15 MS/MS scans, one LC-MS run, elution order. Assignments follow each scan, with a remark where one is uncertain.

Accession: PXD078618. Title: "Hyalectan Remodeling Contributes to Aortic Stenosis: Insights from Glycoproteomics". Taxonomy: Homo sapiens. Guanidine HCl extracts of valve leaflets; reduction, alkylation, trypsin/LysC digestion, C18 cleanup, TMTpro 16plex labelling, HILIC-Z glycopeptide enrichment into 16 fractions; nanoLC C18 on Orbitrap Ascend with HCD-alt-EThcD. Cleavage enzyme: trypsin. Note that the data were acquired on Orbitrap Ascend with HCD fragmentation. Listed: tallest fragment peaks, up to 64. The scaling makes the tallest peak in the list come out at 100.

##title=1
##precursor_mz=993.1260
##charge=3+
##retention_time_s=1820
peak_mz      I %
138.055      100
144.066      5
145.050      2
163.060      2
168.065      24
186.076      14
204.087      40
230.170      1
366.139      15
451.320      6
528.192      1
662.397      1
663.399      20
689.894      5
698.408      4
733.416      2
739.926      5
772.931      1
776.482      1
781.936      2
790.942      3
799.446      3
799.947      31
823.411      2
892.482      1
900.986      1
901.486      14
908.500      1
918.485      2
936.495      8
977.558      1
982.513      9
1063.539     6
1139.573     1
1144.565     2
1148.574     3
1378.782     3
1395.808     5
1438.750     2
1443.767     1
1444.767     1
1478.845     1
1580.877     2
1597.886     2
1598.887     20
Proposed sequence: [+304.2071]-N[+1581.5551]NSIPDK[+304.2071]
Posterior probability: 90%
Modifications: a TMTpro tag on the N-terminus, an N-glycan of composition HexNAc3Hex6 on N1 and a TMTpro tag on K7
Error: -0.1 ppm
Protein's organism: Homo sapiens
Measured neutral mass: 2976.356 Da
Labelled peaks: 138.06 is HexNAc fragment oxonium; 144.07 is HexNAc fragment oxonium; 168.07 is HexNAc-2H2O oxonium; 186.08 is HexNAc-H2O oxonium; 204.09 is HexNAc oxonium; 366.14 is HexHexNAc oxonium; 451.32 is y1; 528.19 is Hex2HexNAc oxonium; 663.40 is y3; 698.41 is Y0^2; 733.42 is b4; 776.48 is y4; 799.95 is Y1^2; 901.49 is Y2^2; 977.56 is y6; 982.51 is Y3^2; 1063.54 is Y4^2; 1144.57 is Y5^2; 1395.81 is Y0; 1598.89 is Y1

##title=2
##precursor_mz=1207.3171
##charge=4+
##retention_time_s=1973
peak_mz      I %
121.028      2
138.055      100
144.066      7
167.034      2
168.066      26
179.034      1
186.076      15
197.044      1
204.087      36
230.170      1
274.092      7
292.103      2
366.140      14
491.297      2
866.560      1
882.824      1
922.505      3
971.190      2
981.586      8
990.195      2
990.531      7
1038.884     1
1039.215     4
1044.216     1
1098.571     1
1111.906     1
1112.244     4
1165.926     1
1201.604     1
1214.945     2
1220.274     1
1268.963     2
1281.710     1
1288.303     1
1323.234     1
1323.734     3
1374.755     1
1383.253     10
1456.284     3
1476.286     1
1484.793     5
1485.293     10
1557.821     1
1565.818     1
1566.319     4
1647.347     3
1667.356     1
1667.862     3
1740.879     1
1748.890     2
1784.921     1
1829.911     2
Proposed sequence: unassigned
Measured neutral mass: 4825.239 Da

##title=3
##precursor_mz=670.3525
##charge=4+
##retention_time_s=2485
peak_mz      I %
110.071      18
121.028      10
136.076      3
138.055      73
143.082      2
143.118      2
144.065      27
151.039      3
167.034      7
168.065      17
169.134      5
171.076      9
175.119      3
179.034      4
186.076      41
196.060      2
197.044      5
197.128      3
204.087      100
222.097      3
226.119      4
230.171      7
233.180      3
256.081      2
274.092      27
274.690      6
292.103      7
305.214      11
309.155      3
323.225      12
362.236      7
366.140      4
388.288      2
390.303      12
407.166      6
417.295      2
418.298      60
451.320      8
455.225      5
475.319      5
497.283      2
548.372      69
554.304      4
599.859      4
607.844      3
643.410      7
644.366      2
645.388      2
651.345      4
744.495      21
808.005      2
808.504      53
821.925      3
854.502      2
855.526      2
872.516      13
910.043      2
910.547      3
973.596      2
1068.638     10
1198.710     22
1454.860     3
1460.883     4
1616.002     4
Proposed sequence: [+304.2071]-IPQT[+1062.3864]QPVPK[+304.2071]
Posterior probability: 90%
Modifications: a TMTpro tag on the N-terminus, O-linked sugar of composition HexNAc3Hex1NeuAc1 on T4 and a TMTpro tag on K9
Error: -0.3 ppm
Protein's organism: Homo sapiens
Measured neutral mass: 2677.381 Da
Labelled peaks: 138.06 is HexNAc fragment oxonium; 144.07 is HexNAc fragment oxonium; 168.07 is HexNAc-2H2O oxonium; 169.13 is internal PV-CO; 186.08 is HexNAc-H2O oxonium; 197.13 is internal PV; 204.09 is HexNAc oxonium; 226.12 is internal PQ; 274.09 is NeuAc-H2O oxonium; 274.69 is y2^2; 292.10 is NeuAc oxonium; 305.21 is intact tag; 366.14 is HexHexNAc oxonium; 390.30 is a1; 418.30 is b1; 451.32 is y1; 455.23 is internal PQTQ; 548.37 is y2; 599.86 is y8^2; 643.41 is b3; 651.35 is internal PQTQPV; 744.50 is y4; 808.50 is Y0^2; 854.50 is b5-H2O; 855.53 is y5-NH3; 872.52 is b5; 910.04 is Y1^2; 910.55 is Y1^2 isotope; 973.60 is y6; 1068.64 is b7; 1198.71 is y8; 1616.00 is Y0

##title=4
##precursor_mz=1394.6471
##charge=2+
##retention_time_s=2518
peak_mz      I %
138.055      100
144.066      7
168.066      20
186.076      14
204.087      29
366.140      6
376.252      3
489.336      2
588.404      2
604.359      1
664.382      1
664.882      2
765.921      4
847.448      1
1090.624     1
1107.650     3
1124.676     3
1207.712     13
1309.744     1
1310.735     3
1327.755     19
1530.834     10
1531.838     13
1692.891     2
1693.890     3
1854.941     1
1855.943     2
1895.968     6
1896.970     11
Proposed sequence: [+304.2071]-ALVN[+1663.6082]FTR
Posterior probability: 90%
Modifications: a TMTpro tag on the N-terminus and an N-glycan of composition HexNAc5Hex4 on N4
Error: +1.5 ppm
Protein's organism: Homo sapiens
Measured neutral mass: 2787.280 Da
Labelled peaks: 138.06 is HexNAc fragment oxonium; 144.07 is HexNAc fragment oxonium; 168.07 is HexNAc-2H2O oxonium; 186.08 is HexNAc-H2O oxonium; 204.09 is HexNAc oxonium; 366.14 is HexHexNAc oxonium; 376.25 is b1; 489.34 is b2; 588.40 is b3; 664.38 is Y1^2; 664.88 is Y1^2 isotope; 765.92 is Y2^2; 1124.68 is Y0; 1327.76 is Y1; 1530.83 is Y2; 1531.84 is Y2 isotope; 1692.89 is Y3; 1693.89 is Y3 isotope; 1854.94 is Y4; 1855.94 is Y4 isotope

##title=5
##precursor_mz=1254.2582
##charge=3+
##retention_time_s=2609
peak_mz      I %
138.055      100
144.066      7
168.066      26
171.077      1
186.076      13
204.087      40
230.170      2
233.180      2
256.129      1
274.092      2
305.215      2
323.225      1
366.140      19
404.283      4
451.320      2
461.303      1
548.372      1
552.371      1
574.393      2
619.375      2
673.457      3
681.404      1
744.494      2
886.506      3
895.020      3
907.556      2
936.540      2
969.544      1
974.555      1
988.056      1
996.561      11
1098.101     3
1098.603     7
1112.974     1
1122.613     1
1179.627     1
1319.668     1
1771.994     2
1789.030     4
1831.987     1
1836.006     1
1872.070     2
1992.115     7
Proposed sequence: [+304.2071]-VGLVAYSNETK[+304.2071] plus an N-glycan near 1972 Da; its composition is open
Posterior probability: 90%
Measured neutral mass: 3759.753 Da
Labelled peaks: 138.06 is HexNAc fragment oxonium; 144.07 is HexNAc fragment oxonium; 168.07 is HexNAc-2H2O oxonium; 186.08 is HexNAc-H2O oxonium; 204.09 is HexNAc oxonium; 305.22 is intact tag; 366.14 is HexHexNAc oxonium; 404.28 is b1; 451.32 is y1; 461.30 is b2; 552.37 is y2; 574.39 is b3; 673.46 is b4; 681.40 is y3; 744.49 is b5; 895.02 is Y0^2; 907.56 is b6; 996.56 is Y1^2; 1098.10 is Y2^2; 1098.60 is Y2^2 isotope; 1789.03 is Y0; 1992.12 is Y1

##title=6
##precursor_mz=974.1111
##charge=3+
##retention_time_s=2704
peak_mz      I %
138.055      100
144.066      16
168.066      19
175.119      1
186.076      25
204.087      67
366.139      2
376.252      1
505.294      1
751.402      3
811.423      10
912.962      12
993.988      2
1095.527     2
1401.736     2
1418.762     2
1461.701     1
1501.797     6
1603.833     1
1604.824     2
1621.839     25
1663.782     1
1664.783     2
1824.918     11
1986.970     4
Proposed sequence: [+304.2071]-AEFN[+1501.5553]LTTYR
Posterior probability: 90%
Modifications: a TMTpro tag on the N-terminus and an N-glycan of composition HexNAc5Hex3 on N4
Error: +1.2 ppm
Protein's organism: Homo sapiens
Measured neutral mass: 2919.311 Da
Labelled peaks: 138.06 is HexNAc fragment oxonium; 144.07 is HexNAc fragment oxonium; 168.07 is HexNAc-2H2O oxonium; 175.12 is y1; 186.08 is HexNAc-H2O oxonium; 204.09 is HexNAc oxonium; 366.14 is HexHexNAc oxonium; 376.25 is b1; 505.29 is b2; 811.42 is Y1^2; 912.96 is Y2^2; 993.99 is Y3^2; 1418.76 is Y0; 1621.84 is Y1; 1824.92 is Y2; 1986.97 is Y3

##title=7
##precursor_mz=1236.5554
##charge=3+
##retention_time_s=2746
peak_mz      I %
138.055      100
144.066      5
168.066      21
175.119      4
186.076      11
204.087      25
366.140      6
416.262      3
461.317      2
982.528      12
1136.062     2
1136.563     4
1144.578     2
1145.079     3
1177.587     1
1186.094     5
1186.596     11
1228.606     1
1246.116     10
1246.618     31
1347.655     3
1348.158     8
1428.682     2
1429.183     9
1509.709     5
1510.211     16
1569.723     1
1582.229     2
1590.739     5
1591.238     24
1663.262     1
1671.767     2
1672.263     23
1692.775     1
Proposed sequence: [+304.2071]-RGTFTDC[+57.0215]ALAN[+1419.5022]MTEQIR
Posterior probability: 90%
Modifications: a TMTpro tag on the N-terminus, carbamidomethylation on C7 and an N-glycan of composition HexNAc3Hex5 on N11
Error: +1.3 ppm
Protein's organism: Homo sapiens
Measured neutral mass: 3706.644 Da
Labelled peaks: 138.06 is HexNAc fragment oxonium; 144.07 is HexNAc fragment oxonium; 168.07 is HexNAc-2H2O oxonium; 175.12 is y1; 186.08 is HexNAc-H2O oxonium; 204.09 is HexNAc oxonium; 366.14 is HexHexNAc oxonium; 416.26 is y3; 461.32 is b1; 982.53 is b6; 1144.58 is Y0^2; 1145.08 is Y0^2 isotope; 1246.12 is Y1^2; 1347.66 is Y2^2; 1348.16 is Y2^2 isotope; 1428.68 is Y3^2; 1509.71 is Y4^2; 1510.21 is Y4^2 isotope; 1590.74 is Y5^2

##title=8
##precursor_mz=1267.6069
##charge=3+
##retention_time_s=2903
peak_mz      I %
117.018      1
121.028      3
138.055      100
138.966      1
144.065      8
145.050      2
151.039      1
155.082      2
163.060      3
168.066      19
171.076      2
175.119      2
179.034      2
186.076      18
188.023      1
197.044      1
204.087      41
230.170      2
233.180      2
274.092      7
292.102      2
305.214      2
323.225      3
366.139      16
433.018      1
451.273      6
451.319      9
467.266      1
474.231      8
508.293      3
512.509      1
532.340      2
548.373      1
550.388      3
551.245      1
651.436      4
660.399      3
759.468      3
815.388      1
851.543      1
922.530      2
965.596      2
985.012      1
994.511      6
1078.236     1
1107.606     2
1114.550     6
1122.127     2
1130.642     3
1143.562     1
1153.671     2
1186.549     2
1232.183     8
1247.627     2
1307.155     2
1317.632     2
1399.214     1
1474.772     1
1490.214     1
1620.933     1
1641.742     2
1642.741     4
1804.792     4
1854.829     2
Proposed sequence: [+304.2071]-NLQVYNATSNSLTVK[+304.2071] with an N-glycan of about 1541 Da, composition not settled
Posterior probability: 90%
Measured neutral mass: 3799.799 Da
Labelled peaks: 138.06 is HexNAc fragment oxonium; 144.07 is HexNAc fragment oxonium; 168.07 is HexNAc-2H2O oxonium; 186.08 is HexNAc-H2O oxonium; 204.09 is HexNAc oxonium; 305.21 is intact tag; 366.14 is HexHexNAc oxonium; 451.32 is y1; 532.34 is b2; 550.39 is y2; 651.44 is y3; 660.40 is b3; 759.47 is b4; 851.54 is y5; 922.53 is b5; 965.60 is y6; 1107.61 is b7; 1130.64 is Y0^2; 1153.67 is y8; 1232.18 is Y1^2

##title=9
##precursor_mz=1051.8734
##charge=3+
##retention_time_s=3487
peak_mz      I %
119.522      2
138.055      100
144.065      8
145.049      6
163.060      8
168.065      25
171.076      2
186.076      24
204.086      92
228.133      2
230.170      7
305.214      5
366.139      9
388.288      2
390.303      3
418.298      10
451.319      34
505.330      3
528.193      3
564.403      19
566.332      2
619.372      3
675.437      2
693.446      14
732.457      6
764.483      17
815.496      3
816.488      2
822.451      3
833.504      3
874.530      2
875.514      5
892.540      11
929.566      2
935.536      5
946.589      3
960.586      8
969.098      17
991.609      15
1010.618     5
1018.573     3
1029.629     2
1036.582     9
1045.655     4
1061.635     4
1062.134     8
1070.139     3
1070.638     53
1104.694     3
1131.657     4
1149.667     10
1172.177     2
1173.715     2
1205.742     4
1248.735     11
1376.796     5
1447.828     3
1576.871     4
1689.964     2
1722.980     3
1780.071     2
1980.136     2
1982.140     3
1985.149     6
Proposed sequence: [+304.2071]-ISN[+1216.4229]LTIVQAEIK[+304.2071]
Posterior probability: 90%
Modifications: a TMTpro tag on the N-terminus, an N-glycan of composition HexNAc2Hex5 on N3 and a TMTpro tag on K12
Error: -3.1 ppm
Protein's organism: Homo sapiens
Measured neutral mass: 3152.598 Da
Labelled peaks: 138.06 is HexNAc fragment oxonium; 144.07 is HexNAc fragment oxonium; 168.07 is HexNAc-2H2O oxonium; 186.08 is HexNAc-H2O oxonium; 204.09 is HexNAc oxonium; 228.13 is internal NL; 305.21 is intact tag; 366.14 is HexHexNAc oxonium; 390.30 is a1; 418.30 is b1; 451.32 is y1; 505.33 is b2; 528.19 is Hex2HexNAc oxonium; 564.40 is y2; 619.37 is b3; 675.44 is y3-H2O; 693.45 is y3; 732.46 is b4; 764.48 is y4; 815.50 is b5-H2O; 833.50 is b5; 874.53 is y5-H2O; 875.51 is y5-NH3; 892.54 is y5; 929.57 is b6-NH3; 946.59 is b6; 969.10 is Y0^2; 991.61 is y6; 1045.66 is b7; 1070.64 is Y1^2; 1104.69 is y7; 1172.18 is Y2^2; 1173.72 is b8; 1205.74 is y8

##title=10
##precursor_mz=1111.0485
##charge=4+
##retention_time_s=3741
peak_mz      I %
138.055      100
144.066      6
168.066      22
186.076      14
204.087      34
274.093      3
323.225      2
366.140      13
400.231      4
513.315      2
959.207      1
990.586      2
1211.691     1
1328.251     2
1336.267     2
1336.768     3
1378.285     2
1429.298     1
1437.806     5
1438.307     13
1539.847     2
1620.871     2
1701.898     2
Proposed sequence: no reliable match
Measured neutral mass: 4440.165 Da

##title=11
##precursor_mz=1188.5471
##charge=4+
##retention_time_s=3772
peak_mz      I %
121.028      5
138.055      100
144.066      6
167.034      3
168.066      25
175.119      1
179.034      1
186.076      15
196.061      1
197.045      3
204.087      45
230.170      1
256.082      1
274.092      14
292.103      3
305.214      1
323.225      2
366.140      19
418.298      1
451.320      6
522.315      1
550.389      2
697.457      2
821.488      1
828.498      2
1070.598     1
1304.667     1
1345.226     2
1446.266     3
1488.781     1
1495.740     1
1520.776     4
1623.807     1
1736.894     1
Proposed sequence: no peptide assigned
Measured neutral mass: 4750.159 Da

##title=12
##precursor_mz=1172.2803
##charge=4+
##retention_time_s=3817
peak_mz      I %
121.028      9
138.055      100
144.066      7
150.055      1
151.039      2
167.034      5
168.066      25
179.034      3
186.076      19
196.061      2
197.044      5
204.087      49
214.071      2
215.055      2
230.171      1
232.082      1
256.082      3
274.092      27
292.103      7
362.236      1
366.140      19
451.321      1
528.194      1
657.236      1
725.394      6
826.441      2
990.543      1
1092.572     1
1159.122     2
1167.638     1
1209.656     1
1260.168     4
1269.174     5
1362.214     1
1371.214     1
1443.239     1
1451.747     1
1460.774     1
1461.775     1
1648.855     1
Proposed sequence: [+304.2071]-GPNLTSPASITFTTGLEAPR plus an N-glycan near 2352 Da; its composition is open
Posterior probability: 90%
Measured neutral mass: 4685.092 Da
Labelled peaks: 138.06 is HexNAc fragment oxonium; 144.07 is HexNAc fragment oxonium; 168.07 is HexNAc-2H2O oxonium; 186.08 is HexNAc-H2O oxonium; 204.09 is HexNAc oxonium; 274.09 is NeuAc-H2O oxonium; 292.10 is NeuAc oxonium; 362.24 is b1; 366.14 is HexHexNAc oxonium; 528.19 is Hex2HexNAc oxonium; 657.24 is HexHexNAcNeuAc oxonium; 725.39 is y7-H2O; 826.44 is y8-H2O; 1092.57 is y10; 1167.64 is Y0^2; 1269.17 is Y1^2; 1451.75 is Y3^2; 1460.77 is y14; 1461.78 is y14 isotope; 1648.86 is y16

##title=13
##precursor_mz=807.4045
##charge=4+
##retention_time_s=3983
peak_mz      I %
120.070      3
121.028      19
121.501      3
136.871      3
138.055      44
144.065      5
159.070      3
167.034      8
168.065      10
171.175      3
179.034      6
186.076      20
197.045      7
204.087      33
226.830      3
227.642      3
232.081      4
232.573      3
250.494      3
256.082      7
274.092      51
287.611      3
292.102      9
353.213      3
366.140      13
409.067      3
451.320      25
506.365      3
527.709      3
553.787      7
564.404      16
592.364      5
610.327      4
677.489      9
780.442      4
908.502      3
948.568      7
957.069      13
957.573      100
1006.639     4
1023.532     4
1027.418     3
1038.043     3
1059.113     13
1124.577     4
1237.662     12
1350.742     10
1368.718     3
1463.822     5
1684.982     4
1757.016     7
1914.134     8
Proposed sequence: [+304.2071]-SSLSTQDTLLIK[+304.2071], carrying O-linked sugar of composition HexNAc2Hex2NeuAc2 (+1312.455 Da) at an undetermined site
Posterior probability: 90%
Measured neutral mass: 3225.589 Da
Labelled peaks: 138.06 is HexNAc fragment oxonium; 144.07 is HexNAc fragment oxonium; 168.07 is HexNAc-2H2O oxonium; 186.08 is HexNAc-H2O oxonium; 204.09 is HexNAc oxonium; 274.09 is NeuAc-H2O oxonium; 292.10 is NeuAc oxonium; 366.14 is HexHexNAc oxonium; 451.32 is y1; 564.40 is y2; 592.36 is b3; 677.49 is y3; 780.44 is b5; 908.50 is b6; 957.57 is Y0^2; 1006.64 is y6; 1023.53 is b7; 1059.11 is Y1^2; 1124.58 is b8; 1237.66 is b9; 1350.74 is b10; 1463.82 is b11; 1914.13 is Y0

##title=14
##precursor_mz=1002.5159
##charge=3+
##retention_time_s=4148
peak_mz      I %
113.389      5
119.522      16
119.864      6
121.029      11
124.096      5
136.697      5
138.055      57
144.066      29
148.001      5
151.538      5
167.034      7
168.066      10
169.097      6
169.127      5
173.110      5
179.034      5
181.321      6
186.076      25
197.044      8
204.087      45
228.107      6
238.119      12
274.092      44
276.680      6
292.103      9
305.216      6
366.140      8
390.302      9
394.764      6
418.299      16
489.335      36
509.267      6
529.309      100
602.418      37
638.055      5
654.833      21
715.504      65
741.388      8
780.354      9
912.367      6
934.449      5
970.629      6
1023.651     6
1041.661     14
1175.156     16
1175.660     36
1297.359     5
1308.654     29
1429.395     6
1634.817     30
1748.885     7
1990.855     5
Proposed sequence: [+304.2071]-LAILPASAPPATSNPDPAVSR and O-linked sugar of composition HexNAc1Hex1NeuAc1 (+656.228 Da), position not fixed by the fragments
Posterior probability: 90%
Measured neutral mass: 3004.526 Da
Labelled peaks: 138.06 is HexNAc fragment oxonium; 144.07 is HexNAc fragment oxonium; 168.07 is HexNAc-2H2O oxonium; 169.10 is internal PA; 186.08 is HexNAc-H2O oxonium; 204.09 is HexNAc oxonium; 274.09 is NeuAc-H2O oxonium; 292.10 is NeuAc oxonium; 305.22 is intact tag; 366.14 is HexHexNAc oxonium; 390.30 is a1; 418.30 is b1; 489.34 is b2; 529.31 is y5; 602.42 is b3; 654.83 is y13^2; 715.50 is b4; 741.39 is y7; 970.63 is b7; 1023.65 is b8-H2O; 1041.66 is b8; 1175.16 is Y0^2; 1175.66 is Y0^2 isotope; 1308.65 is y13; 1634.82 is y17

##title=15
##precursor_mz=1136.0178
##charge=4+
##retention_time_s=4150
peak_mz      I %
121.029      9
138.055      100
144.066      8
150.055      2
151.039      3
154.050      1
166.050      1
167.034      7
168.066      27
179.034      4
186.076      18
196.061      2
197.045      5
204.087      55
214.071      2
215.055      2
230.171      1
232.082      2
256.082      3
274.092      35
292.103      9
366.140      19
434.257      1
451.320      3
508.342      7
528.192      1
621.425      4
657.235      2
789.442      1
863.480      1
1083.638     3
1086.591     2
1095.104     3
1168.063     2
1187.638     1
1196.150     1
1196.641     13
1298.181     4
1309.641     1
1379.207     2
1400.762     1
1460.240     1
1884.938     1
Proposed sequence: [+304.2071]-EAGNITTDGYEILGK[+304.2071] plus an N-glycan near 2352 Da; its composition is open
Posterior probability: 90%
Measured neutral mass: 4540.042 Da
Labelled peaks: 138.06 is HexNAc fragment oxonium; 144.07 is HexNAc fragment oxonium; 168.07 is HexNAc-2H2O oxonium; 186.08 is HexNAc-H2O oxonium; 204.09 is HexNAc oxonium; 274.09 is NeuAc-H2O oxonium; 292.10 is NeuAc oxonium; 366.14 is HexHexNAc oxonium; 434.26 is b1; 451.32 is y1; 508.34 is y2; 528.19 is Hex2HexNAc oxonium; 621.43 is y3; 657.24 is HexHexNAcNeuAc oxonium; 789.44 is b5; 1083.64 is y7; 1095.10 is Y0^2; 1196.64 is Y1^2; 1298.18 is Y2^2; 1379.21 is Y3^2; 1400.76 is y10; 1460.24 is Y4^2